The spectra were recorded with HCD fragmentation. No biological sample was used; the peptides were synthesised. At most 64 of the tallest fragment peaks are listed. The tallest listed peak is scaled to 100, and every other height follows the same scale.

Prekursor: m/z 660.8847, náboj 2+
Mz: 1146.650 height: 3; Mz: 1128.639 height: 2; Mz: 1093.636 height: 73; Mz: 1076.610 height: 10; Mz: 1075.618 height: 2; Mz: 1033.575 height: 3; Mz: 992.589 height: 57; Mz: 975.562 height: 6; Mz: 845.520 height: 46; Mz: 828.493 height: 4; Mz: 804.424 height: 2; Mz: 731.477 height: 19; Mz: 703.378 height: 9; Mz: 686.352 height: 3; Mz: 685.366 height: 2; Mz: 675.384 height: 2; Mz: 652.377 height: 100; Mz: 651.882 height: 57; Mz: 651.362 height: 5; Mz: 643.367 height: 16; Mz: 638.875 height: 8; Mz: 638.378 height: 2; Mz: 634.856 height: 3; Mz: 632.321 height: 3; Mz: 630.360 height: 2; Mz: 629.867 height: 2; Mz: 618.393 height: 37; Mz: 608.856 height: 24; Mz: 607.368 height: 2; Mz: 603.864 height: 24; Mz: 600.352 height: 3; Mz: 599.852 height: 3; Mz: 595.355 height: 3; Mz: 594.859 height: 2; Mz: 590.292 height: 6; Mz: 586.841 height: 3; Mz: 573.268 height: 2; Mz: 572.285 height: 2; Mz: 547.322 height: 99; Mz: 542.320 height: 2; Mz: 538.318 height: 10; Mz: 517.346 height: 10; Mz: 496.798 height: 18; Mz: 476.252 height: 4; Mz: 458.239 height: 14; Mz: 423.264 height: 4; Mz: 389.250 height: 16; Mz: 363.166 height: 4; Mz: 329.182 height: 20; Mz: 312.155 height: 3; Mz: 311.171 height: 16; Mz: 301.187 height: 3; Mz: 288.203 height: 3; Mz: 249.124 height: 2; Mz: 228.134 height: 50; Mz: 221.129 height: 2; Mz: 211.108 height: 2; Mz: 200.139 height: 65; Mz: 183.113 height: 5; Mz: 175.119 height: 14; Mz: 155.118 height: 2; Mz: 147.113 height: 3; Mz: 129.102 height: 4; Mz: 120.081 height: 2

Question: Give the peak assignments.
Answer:
175.12 y1 +R
288.20 y2 +I
389.25 y3 +T
517.35 y4 +K
618.39 y5 +T
731.48 y6 +I
845.52 y7 +N
423.26 y7++
992.59 y8 +F
496.80 y8++
1093.64 y9 +T
547.32 y9++
603.86 y10++ +L
228.13 b2 +NL
329.18 b3 +T
476.25 b4 +F
590.29 b5 +N
703.38 b6 +I
804.42 b7 +T
1033.58 b9 +KT
1146.65 b10 +I
828.49 y7-NH3
975.56 y8-NH3
1075.62 y9-H2O
1076.61 y9-NH3
538.32 y9-H2O++
594.86 y10-H2O++
595.36 y10-NH3++
211.11 b2-NH3
311.17 b3-H2O
312.16 b3-NH3
458.24 b4-H2O
572.29 b5-H2O
573.27 b5-NH3
685.37 b6-H2O
686.35 b6-NH3
1128.64 b10-H2O
200.14 a2
301.19 a3
675.38 a6
651.88 p-H2O++
652.38 p-NH3++
221.13 int TF-CO
249.12 int TF
363.17 int TFN
120.08 immonium F

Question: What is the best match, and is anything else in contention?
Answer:
1. NLTFNITKTIR: confident

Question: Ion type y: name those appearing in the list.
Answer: y1, y2, y3, y4, y5, y6, y7, y8, y9 and y10.